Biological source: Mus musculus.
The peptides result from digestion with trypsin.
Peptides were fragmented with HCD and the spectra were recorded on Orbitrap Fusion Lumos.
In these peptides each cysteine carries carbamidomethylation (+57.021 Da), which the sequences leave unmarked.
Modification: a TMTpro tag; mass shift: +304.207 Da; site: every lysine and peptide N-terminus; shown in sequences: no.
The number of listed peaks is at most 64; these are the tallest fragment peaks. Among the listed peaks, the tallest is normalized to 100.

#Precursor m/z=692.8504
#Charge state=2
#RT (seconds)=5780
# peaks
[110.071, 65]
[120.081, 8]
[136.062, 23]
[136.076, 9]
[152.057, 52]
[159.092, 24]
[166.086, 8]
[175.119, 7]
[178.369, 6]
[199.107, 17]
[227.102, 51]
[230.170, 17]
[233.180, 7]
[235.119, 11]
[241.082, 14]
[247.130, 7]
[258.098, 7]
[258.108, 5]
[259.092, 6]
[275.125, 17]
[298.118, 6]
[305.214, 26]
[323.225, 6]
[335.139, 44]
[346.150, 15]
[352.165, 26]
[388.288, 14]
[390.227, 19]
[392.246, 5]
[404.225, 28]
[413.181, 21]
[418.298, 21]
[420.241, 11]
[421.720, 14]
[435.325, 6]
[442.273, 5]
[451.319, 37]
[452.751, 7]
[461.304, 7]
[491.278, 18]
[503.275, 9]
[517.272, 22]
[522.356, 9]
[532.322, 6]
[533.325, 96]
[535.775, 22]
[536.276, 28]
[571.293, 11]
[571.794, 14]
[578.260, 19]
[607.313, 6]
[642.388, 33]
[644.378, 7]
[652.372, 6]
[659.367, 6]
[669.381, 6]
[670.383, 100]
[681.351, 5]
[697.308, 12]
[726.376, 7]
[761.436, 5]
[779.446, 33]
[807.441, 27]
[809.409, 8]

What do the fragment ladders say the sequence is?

The precursor ion at m/z 692.8504 carries charge 2+, so its neutral mass is 1383.686 Da.

y series, reading in from the C-terminus, initial value water plus a proton (19.018):
y1 166.086: +147.068 = F
y2 352.165: +186.079 = W
y4 578.260: +226.095 = tentatively E + P, order unknown
From the final y ion to the full peptide (MH+): 806.43 = an unread stretch

Starting from a proton (1.007), the b series reads from the N-terminus:
b1 418.298: +417.291 = L/I with the terminal +304.21
b2 533.325: +115.027 = D
b3 670.383: +137.058 = H
b4 807.441: +137.058 = H

Partial sequence: LDHH<gap 226.095>WF. Mass does not tell L from I, so L stands for either.

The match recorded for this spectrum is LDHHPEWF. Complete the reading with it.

The gap of 226.095 is PE, calculated 226.095.
Whole peptide: calculated 1383.690 Da, measured 1383.686.

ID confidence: confident, 99%
What each peak is: Imm-H 110.071 | Imm-F 120.081 | Imm-W 159.092 | y1 166.086 | PE-CO internal 199.107 | PE internal 227.102 | HP internal 235.119 | HH-CO internal 247.130 | HH internal 275.125 | tag ion 305.214 | y2 352.165 | b4(2+) 404.225 | PEW internal 413.181 | b1 418.298 | b5(2+) 452.751 | b6(2+) 517.272 | b2 533.325 | y4 578.260 | a3 642.388 | b3-H2O 652.372 | b3 670.383 | y5-H2O 697.308 | a4 779.446 | b4 807.441